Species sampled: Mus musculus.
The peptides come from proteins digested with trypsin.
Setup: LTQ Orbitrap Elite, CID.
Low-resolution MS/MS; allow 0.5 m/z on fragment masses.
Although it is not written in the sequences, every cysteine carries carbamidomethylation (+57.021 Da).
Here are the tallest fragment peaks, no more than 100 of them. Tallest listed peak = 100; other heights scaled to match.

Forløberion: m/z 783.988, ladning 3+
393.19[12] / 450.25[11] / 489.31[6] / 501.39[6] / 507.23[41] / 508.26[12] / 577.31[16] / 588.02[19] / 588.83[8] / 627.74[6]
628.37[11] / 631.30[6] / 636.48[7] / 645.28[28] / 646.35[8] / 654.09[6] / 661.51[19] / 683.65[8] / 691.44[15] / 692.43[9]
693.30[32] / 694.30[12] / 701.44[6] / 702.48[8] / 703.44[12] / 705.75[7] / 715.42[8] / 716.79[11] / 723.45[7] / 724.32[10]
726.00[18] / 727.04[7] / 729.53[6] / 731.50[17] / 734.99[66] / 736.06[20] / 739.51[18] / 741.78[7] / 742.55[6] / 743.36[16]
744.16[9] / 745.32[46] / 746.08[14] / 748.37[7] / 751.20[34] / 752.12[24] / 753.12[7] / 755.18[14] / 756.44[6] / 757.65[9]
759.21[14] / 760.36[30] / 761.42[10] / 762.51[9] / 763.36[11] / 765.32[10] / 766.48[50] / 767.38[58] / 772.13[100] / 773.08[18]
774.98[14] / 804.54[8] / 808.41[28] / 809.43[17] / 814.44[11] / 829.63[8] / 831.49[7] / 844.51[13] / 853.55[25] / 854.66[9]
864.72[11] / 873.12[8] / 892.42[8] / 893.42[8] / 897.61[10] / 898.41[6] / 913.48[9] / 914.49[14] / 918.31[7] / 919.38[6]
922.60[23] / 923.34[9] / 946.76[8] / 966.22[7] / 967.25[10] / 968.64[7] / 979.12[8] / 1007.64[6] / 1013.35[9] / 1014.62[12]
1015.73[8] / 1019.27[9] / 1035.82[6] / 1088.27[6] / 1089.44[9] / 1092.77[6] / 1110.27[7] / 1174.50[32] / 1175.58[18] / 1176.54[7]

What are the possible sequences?
SNISGWWSS(+79.97)DDNLDGEGGAFR
Posterior probability: 85%
Close rivals: SNISGWWS(+79.97)SDDNLDGEGGAFR (confidence 15%)

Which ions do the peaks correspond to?
- 393.19: y3
- 450.25: y4
- 507.23: y5
- 508.26: y5 isotope
- 636.48: y6
- 645.28: b6
- 646.35: b6 isotope
- 693.30: y7
- 694.30: y7 isotope
- 715.42: b12++
- 716.79: y13++
- 751.20: p-H3PO4+++
- 760.36: y14++
- 772.13: b13++
- 804.54: y15-H3PO4++
- 808.41: y8
- 809.43: y8 isotope
- 831.49: b7
- 853.55: y15++
- 897.61: y16-H3PO4++
- 913.48: b16-H2O++
- 918.31: b8
- 922.60: b16++

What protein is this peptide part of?
Disks large-associated protein 4 (Dlgap4, B1AZP2), residues 199 to 219.

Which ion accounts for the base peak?
The annotation at m/z 772.13 is b13++, which stands for the first 13 residues (SNISGWWSSDDNL), charge 2+.

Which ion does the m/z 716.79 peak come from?
The peak at m/z 716.79 is y13++: the last 13 residues (SDDNLDGEGGAFR), charge 2+.

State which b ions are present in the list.
b6, b7, b8, b12, b13 and b16.